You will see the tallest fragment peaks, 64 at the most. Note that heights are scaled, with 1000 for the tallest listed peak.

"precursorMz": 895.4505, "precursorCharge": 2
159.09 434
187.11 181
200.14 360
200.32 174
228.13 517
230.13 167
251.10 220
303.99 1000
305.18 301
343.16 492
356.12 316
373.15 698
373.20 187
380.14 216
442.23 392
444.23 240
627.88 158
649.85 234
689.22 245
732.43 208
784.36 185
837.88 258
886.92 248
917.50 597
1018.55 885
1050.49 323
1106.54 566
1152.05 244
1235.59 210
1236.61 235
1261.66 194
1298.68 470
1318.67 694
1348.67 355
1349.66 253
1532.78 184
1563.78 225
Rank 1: WADVGGWTGQGGSLLGTK
Probability: 0.90
Chemical formula: C80H120N22O25
Calculated monoisotopic mass: 1788.8795 Da
Precursor error: +3.9 ppm
Matched intensity: 40%
Bonds covered: 8 of 17
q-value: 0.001
Protein match: ATP-dependent 6-phosphofructokinase (pfkpa, A0AB32TIC1)
Protein's organism: Danio rerio
Precursor neutral mass: 1788.886 Da
Interpreted peaks: y3 at 305.18; y8 at 732.43; y10 at 917.50; y11 at 1018.55; y13 at 1261.66; y14 at 1318.67; y16 at 1532.78; b3 at 373.15; a2 at 230.13; precursor-NH3^2+ at 886.92; int(ADVG) at 343.16; immonium W at 159.09

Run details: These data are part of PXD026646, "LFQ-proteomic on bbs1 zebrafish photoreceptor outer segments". The analysed material came from Danio rerio. The proteins had been digested by trypsin. Note that the data were acquired on Q Exactive HF with HCD fragmentation.